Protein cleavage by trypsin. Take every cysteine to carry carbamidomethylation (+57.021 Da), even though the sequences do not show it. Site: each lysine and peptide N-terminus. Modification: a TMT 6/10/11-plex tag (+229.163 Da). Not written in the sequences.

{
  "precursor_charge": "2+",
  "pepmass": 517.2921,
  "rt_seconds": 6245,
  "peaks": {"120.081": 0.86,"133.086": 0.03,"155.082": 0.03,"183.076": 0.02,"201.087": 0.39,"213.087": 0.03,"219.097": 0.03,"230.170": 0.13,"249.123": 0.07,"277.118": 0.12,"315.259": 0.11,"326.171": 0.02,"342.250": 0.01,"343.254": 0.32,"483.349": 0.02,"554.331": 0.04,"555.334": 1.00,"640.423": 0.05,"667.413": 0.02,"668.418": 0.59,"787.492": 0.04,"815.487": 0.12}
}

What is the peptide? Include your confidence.
LPDIFEA, probability 90%

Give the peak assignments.
y2 at 219.097; b1 at 343.254; b3 at 555.334; b4 at 668.418; b5 at 815.487; y2-H2O at 201.087; a1 at 315.259; a4 at 640.423; a5 at 787.492; int PD at 213.087; int FE-CO at 249.123; int FE at 277.118; int PDI at 326.171; F immonium at 120.081; cleaved tag at 230.170

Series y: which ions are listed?
y2.

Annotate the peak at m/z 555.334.
m/z 555.334 is b3: the first 3 residues (LPD), charge 1+.

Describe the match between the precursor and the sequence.
The calculated m/z is 517.2920, so the error is +0.2 ppm.